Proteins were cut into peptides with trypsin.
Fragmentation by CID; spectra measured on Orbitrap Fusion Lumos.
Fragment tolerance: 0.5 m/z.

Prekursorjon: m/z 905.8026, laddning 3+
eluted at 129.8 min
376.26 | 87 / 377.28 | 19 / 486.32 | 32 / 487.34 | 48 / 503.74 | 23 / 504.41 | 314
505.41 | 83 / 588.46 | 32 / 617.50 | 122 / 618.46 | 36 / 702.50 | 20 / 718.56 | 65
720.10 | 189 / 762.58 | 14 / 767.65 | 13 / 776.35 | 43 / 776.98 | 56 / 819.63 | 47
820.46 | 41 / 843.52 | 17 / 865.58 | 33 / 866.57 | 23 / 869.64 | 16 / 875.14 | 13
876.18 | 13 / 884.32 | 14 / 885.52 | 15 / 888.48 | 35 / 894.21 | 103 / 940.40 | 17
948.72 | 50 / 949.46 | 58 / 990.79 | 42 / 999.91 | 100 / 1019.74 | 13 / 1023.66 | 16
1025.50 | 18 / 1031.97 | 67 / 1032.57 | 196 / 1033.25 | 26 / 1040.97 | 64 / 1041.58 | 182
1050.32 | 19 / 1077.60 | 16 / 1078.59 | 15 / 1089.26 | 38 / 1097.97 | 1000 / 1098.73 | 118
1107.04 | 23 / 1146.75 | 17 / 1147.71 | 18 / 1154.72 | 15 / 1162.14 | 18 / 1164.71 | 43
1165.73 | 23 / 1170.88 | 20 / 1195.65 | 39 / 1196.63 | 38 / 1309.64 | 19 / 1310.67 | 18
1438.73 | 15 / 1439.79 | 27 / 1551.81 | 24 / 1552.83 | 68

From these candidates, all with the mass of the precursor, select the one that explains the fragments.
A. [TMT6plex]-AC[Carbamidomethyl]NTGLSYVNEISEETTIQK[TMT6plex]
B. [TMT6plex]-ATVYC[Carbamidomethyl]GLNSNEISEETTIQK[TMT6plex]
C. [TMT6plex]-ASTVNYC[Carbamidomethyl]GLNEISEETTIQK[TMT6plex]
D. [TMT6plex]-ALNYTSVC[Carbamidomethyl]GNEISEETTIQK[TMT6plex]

C, that is, [TMT6plex]-ASTVNYC[Carbamidomethyl]GLNEISEETTIQK[TMT6plex].

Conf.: 99%
Ion assignments: y1 (376.26), y1 iso1 (377.28), y2-H2O (486.32), y2-NH3 (487.34), y2 (504.41), y2 iso1 (505.41), b4 (588.46), y3 (617.50), y3 iso1 (618.46), b5 (702.50), y4 (718.56), b11++ (720.10), y5 (819.63), b6 (865.58), b6 iso1 (866.57), y6 (948.72), b16++ (999.91), b17-H2O++ (1040.97), b18-H2O++ (1097.97), b9 (1195.65), b11 (1438.73), b12 (1551.81)